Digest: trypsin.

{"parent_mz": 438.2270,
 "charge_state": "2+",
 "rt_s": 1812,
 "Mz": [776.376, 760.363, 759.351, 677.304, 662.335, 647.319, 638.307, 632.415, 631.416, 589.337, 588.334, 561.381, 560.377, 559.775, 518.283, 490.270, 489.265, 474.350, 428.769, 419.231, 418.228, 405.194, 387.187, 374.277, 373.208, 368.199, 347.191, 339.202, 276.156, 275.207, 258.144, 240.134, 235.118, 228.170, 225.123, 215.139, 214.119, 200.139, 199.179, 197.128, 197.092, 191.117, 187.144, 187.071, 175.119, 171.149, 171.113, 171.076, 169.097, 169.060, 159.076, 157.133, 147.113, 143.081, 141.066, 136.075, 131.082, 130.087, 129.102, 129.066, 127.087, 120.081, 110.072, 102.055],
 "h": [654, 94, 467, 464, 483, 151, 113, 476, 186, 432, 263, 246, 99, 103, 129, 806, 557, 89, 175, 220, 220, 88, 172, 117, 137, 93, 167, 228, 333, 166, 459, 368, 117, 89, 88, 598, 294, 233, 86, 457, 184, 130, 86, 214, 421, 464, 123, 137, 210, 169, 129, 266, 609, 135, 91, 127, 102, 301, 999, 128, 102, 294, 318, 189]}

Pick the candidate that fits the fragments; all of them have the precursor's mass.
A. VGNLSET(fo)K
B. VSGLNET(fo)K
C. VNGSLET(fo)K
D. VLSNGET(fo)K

The peptide is VNGSLET(fo)K (C). b and y ions with a match: 4 for A, 4 for B, 7 for C and 4 for D.

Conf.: 90%
Marked peaks: 102.055 [imm(E)] | 129.102 [y1-H2O] | 130.087 [y1-NH3] | 147.113 [y1] | 197.092 [b2-NH3] | 214.119 [b2] | 258.144 [y2-H2O] | 276.156 [y2] | 387.187 [y3-H2O] | 405.194 [y3] | 518.283 [y4] | 662.335 [y6] | 759.351 [y7-NH3] | 776.376 [y7]